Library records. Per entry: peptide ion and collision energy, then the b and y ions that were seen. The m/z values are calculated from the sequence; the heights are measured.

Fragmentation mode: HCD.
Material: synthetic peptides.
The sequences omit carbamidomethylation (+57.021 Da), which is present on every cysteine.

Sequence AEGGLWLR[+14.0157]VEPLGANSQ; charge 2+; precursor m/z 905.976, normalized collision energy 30
Masse 147.076 Int. 20 = y1
Masse 201.087 Int. 4 = b2
Masse 234.108 Int. 33 = y2
Masse 315.130 Int. 3 = b4
Masse 348.151 Int. 16 = y3
Masse 476.210 Int. 10 = y5
Masse 686.347 Int. 45 = y7
Masse 696.885 Int. 4 = b13(2+)
Masse 732.404 Int. 5 = b14(2+)
Masse 832.941 Int. 4 = b16(2+)
Masse 897.494 Int. 13 = b8
Masse 996.562 Int. 14 = b9
Masse 1084.575 Int. 9 = y10
Masse 1125.605 Int. 100 = b10
Masse 1197.659 Int. 14 = y11
Masse 1335.742 Int. 35 = b12
Masse 1383.738 Int. 11 = y12
Masse 1392.763 Int. 20 = b13
Masse 1463.801 Int. 42 = b14
Masse 1577.844 Int. 20 = b15
Masse 1664.875 Int. 4 = b16

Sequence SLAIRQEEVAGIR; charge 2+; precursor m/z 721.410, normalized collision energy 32
Masse 175.119 Int. 100 = y1
Masse 272.160 Int. 100 = b3
Masse 515.330 Int. 50 = y5
Masse 901.474 Int. 50 = y8
Masse 927.489 Int. 100 = b8
Masse 1154.616 Int. 100 = b11

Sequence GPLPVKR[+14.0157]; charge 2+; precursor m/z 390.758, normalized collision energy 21
Masse 155.081 Int. 37 = b2
Masse 189.135 Int. 4 = y1
Masse 257.179 Int. 12 = y4(2+)
Masse 268.166 Int. 19 = b3
Masse 313.721 Int. 7 = y5(2+)
Masse 317.230 Int. 1 = y2
Masse 362.247 Int. 4 = y6(2+)
Masse 416.298 Int. 2 = y3
Masse 513.351 Int. 100 = y4
Masse 626.435 Int. 14 = y5

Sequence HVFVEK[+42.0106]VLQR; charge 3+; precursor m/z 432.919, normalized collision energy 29
Masse 175.119 Int. 21 = y1
Masse 208.634 Int. 6 = y3(2+)
Masse 237.135 Int. 31 = b2
Masse 258.169 Int. 2 = y4(2+)
Masse 303.178 Int. 27 = y2
Masse 384.203 Int. 27 = b3
Masse 391.713 Int. 6 = b6(2+)
Masse 416.262 Int. 100 = y3
Masse 483.271 Int. 25 = b4
Masse 515.330 Int. 69 = y4
Masse 612.314 Int. 25 = b5
Masse 685.436 Int. 18 = y5
Masse 782.420 Int. 24 = b6
Masse 814.478 Int. 4 = y6
Masse 881.488 Int. 4 = b7

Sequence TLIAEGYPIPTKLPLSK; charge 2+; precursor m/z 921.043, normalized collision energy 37
Masse 147.113 Int. 5 = y1
Masse 215.139 Int. 100 = b2
Masse 234.145 Int. 33 = y2
Masse 328.223 Int. 30 = b3
Masse 347.229 Int. 6 = y3
Masse 399.260 Int. 8 = b4
Masse 442.284 Int. 7 = y8(2+)
Masse 444.282 Int. 92 = y4
Masse 528.303 Int. 2 = b5
Masse 557.366 Int. 19 = y5
Masse 585.324 Int. 4 = b6
Masse 685.461 Int. 8 = y6
Masse 748.388 Int. 2 = b7
Masse 757.435 Int. 1 = y14(2+)
Masse 786.508 Int. 3 = y7
Masse 870.519 Int. 5 = y16(2+)
Masse 883.561 Int. 41 = y8
Masse 996.645 Int. 3 = y9
Masse 1093.698 Int. 19 = y10
Masse 1256.761 Int. 2 = y11
Masse 1313.783 Int. 4 = y12
Masse 1442.825 Int. 2 = y13
Masse 1513.862 Int. 3 = y14

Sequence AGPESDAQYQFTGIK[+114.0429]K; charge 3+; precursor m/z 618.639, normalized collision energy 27
Masse 129.066 Int. 10 = b2
Masse 147.113 Int. 8 = y1
Masse 226.119 Int. 5 = b3
Masse 330.706 Int. 8 = y5(2+)
Masse 355.161 Int. 11 = b4
Masse 389.251 Int. 25 = y2
Masse 404.240 Int. 7 = y6(2+)
Masse 442.193 Int. 5 = b5
Masse 468.269 Int. 3 = y7(2+)
Masse 502.335 Int. 11 = y3
Masse 549.801 Int. 8 = y8(2+)
Masse 559.356 Int. 61 = y4
Masse 613.830 Int. 1 = y9(2+)
Masse 628.257 Int. 40 = b7
Masse 649.349 Int. 3 = y10(2+)
Masse 660.404 Int. 77 = y5
Masse 706.862 Int. 2 = y11(2+)
Masse 750.378 Int. 10 = y12(2+)
Masse 756.316 Int. 41 = b8
Masse 807.472 Int. 100 = y6
Masse 814.899 Int. 5 = y13(2+)
Masse 854.402 Int. 2 = b15(2+)
Masse 863.426 Int. 16 = y14(2+)
Masse 891.936 Int. 4 = y15(2+)
Masse 935.531 Int. 22 = y7
Masse 1047.438 Int. 11 = b10
Masse 1098.594 Int. 14 = y8
Masse 1194.506 Int. 1 = b11
Masse 1352.575 Int. 1 = b13

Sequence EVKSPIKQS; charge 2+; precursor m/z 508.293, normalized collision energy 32
Masse 106.050 Int. 12 = y1
Masse 229.118 Int. 22 = b2
Masse 234.108 Int. 55 = y2
Masse 357.213 Int. 15 = b3
Masse 362.203 Int. 64 = y3
Masse 394.237 Int. 31 = y7(2+)
Masse 443.771 Int. 13 = y8(2+)
Masse 444.245 Int. 36 = b4
Masse 455.771 Int. 30 = b8(2+)
Masse 572.340 Int. 100 = y5
Masse 654.382 Int. 25 = b6
Masse 659.372 Int. 70 = y6
Masse 782.477 Int. 29 = b7
Masse 787.467 Int. 57 = y7

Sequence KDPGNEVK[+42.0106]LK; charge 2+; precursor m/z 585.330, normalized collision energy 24
Masse 147.113 Int. 6 = y1
Masse 244.129 Int. 40 = b2
Masse 260.197 Int. 3 = y2
Masse 430.302 Int. 1 = y3
Masse 455.735 Int. 2 = b8(2+)
Masse 463.769 Int. 48 = y8(2+)
Masse 521.282 Int. 18 = y9(2+)
Masse 529.371 Int. 4 = y4
Masse 740.357 Int. 2 = b7
Masse 829.478 Int. 7 = y7
Masse 910.463 Int. 6 = b8
Masse 926.531 Int. 100 = y8
Masse 1023.547 Int. 9 = b9
Masse 1041.557 Int. 30 = y9

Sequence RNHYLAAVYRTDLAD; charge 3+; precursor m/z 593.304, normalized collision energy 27
Masse 134.045 Int. 53 = y1
Masse 205.082 Int. 36 = y2
Masse 286.140 Int. 43 = b4(2+)
Masse 342.682 Int. 52 = b5(2+)
Masse 378.201 Int. 73 = b6(2+)
Masse 408.210 Int. 25 = b3
Masse 413.720 Int. 49 = b7(2+)
Masse 463.254 Int. 17 = b8(2+)
Masse 571.274 Int. 21 = b4
Masse 730.873 Int. 59 = b12(2+)
Masse 755.395 Int. 7 = b6
Masse 787.415 Int. 100 = b13(2+)
Masse 822.934 Int. 47 = b14(2+)
Masse 826.432 Int. 13 = b7
Masse 853.405 Int. 40 = y7
Masse 952.473 Int. 25 = y8
Masse 1023.511 Int. 23 = y9
Masse 1094.548 Int. 35 = y10

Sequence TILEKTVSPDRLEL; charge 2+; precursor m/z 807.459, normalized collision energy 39
Masse 132.102 Int. 7 = y1
Masse 215.139 Int. 80 = b2
Masse 328.223 Int. 4 = b3
Masse 457.266 Int. 6 = b4
Masse 530.330 Int. 47 = y4
Masse 579.330 Int. 6 = y10(2+)
Masse 645.357 Int. 7 = y5
Masse 686.408 Int. 7 = b6
Masse 742.409 Int. 43 = y6
Masse 829.441 Int. 70 = y7
Masse 928.510 Int. 57 = y8
Masse 1029.557 Int. 100 = y9
Masse 1157.652 Int. 47 = y10
Masse 1286.695 Int. 26 = y11
Masse 1399.779 Int. 14 = y12

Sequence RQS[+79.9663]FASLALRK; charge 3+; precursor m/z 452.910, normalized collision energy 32
Masse 147.113 Int. 3 = y1
Masse 244.171 Int. 11 = y4(2+)
Masse 285.167 Int. 17 = b2
Masse 300.713 Int. 12 = y5(2+)
Masse 303.214 Int. 5 = y2
Masse 344.229 Int. 14 = y6(2+)
Masse 379.155 Int. 2 = b6(2+)
Masse 379.748 Int. 2 = y7(2+)
Masse 416.298 Int. 28 = y3
Masse 452.165 Int. 4 = b3
Masse 487.335 Int. 100 = y4
Masse 599.234 Int. 8 = b4
Masse 600.419 Int. 37 = y5
Masse 670.271 Int. 16 = b5
Masse 687.451 Int. 56 = y6
Masse 757.303 Int. 6 = b6
Masse 758.488 Int. 6 = y7

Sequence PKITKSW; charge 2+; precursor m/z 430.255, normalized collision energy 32
Masse 205.097 Int. 81 = y1
Masse 226.155 Int. 91 = b2
Masse 292.129 Int. 55 = y2
Masse 328.211 Int. 6 = b6(2+)
Masse 339.239 Int. 52 = b3
Masse 381.729 Int. 46 = y6(2+)
Masse 420.224 Int. 76 = y3
Masse 440.287 Int. 14 = b4
Masse 521.272 Int. 86 = y4
Masse 568.382 Int. 18 = b5
Masse 634.356 Int. 100 = y5
Masse 655.414 Int. 8 = b6
Masse 762.451 Int. 92 = y6

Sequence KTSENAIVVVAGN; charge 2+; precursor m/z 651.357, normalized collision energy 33
Masse 133.061 Int. 100 = y1
Masse 190.082 Int. 68 = y2
Masse 230.150 Int. 2 = b2
Masse 261.119 Int. 51 = y3
Masse 316.156 Int. 3 = b6(2+)
Masse 360.188 Int. 19 = y4
Masse 372.698 Int. 16 = b7(2+)
Masse 422.232 Int. 34 = b8(2+)
Masse 446.225 Int. 3 = b4
Masse 459.256 Int. 6 = y5
Masse 471.766 Int. 19 = b9(2+)
Masse 521.301 Int. 5 = b10(2+)
Masse 558.325 Int. 2 = y6
Masse 560.267 Int. 3 = b5
Masse 631.305 Int. 21 = b6
Masse 744.389 Int. 44 = b7
Masse 843.457 Int. 82 = b8
Masse 942.525 Int. 67 = b9
Masse 1041.594 Int. 17 = b10
Masse 1112.631 Int. 5 = b11
Masse 1169.652 Int. 2 = b12
Masse 1173.611 Int. 4 = y12